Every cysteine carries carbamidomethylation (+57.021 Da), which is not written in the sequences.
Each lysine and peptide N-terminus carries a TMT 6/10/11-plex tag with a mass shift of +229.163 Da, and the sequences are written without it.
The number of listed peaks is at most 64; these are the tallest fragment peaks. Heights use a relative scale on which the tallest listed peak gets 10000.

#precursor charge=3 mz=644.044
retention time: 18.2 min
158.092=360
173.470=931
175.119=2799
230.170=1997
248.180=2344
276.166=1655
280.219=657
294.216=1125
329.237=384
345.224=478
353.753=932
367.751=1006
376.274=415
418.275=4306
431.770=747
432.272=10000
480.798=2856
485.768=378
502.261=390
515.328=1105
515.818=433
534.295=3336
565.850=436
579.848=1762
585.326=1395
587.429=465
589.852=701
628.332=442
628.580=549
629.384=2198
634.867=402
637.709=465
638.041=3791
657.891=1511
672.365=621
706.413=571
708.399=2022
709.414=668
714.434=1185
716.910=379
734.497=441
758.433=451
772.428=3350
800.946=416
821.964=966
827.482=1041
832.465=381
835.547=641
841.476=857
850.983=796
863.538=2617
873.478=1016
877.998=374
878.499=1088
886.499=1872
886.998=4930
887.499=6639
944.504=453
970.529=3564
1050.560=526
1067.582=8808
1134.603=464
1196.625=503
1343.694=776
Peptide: KFEPPTQEQVLR (0.99)
Mods: only the fixed ones
Molecular formula: C82[13C]8H146N20[15N]2O24
Theoretical neutral mass: 1929.1089 Da
Backbone bonds with an ion: 9 of 11
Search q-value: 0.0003
Protein match: Small ribosomal subunit protein mS35 mitochondrial conserved domain-containing protein (CTHT_0045060, G0S998)
Protein positions: 217-228
Taxon: Chaetomium thermophilum
Precursor neutral mass: 1929.110 Da
Residues whose order the peaks leave open: Q7-E8, Q9-V10
Interpreted peaks:
158.092=360 y_1-17
173.470=931 unassigned
175.119=2799 y_1
230.170=1997 intact tag
248.180=2344 unassigned
276.166=1655 unassigned
280.219=657 unassigned
294.216=1125 b_1^2
329.237=384 unassigned
345.224=478 unassigned
353.753=932 unassigned
367.751=1006 b_2^2
376.274=415 unassigned
418.275=4306 unassigned
431.770=747 unassigned
432.272=10000 b_3^2
480.798=2856 b_4^2
485.768=378 y_8^2
502.261=390 unassigned
515.328=1105 y_4
515.818=433 unassigned
534.295=3336 y_9^2
565.850=436 unassigned
579.848=1762 b_6^2
585.326=1395 unassigned
587.429=465 b_1
589.852=701 unassigned
628.332=442 unassigned
628.580=549 unassigned
629.384=2198 unassigned
634.867=402 b_7-18^2
637.709=465 unassigned
638.041=3791 precursor-18^3
657.891=1511 unassigned
672.365=621 unassigned
706.413=571 unassigned
708.399=2022 b_8^2
709.414=668 unassigned
714.434=1185 unassigned
716.910=379 unassigned
734.497=441 b_2
758.433=451 unassigned
772.428=3350 y_6
800.946=416 unassigned
821.964=966 b_10^2
827.482=1041 unassigned
832.465=381 unassigned
835.547=641 a_3
841.476=857 unassigned
850.983=796 unassigned
863.538=2617 b_3
873.478=1016 y_7
877.998=374 unassigned
878.499=1088 b_11^2
886.499=1872 unassigned
886.998=4930 unassigned
887.499=6639 unassigned
944.504=453 unassigned
970.529=3564 y_8
1050.560=526 y_9-17
1067.582=8808 y_9
1134.603=464 unassigned
1196.625=503 y_10
1343.694=776 y_11

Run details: Source species: Thermochaetoides thermophila. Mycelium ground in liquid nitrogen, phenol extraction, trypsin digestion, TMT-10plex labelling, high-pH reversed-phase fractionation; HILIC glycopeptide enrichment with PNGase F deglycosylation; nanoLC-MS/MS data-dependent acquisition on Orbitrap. Experimental condition: strain: CGMCC 3.17990; material: mycelium; medium: CCM medium; time: 3 days growth; temperature: 30, 50 and 55 °C mixed in one TMT set; fraction: 8. The digest was prepared with trypsin. Instrument used: Q Exactive Plus. Fragmentation used: HCD.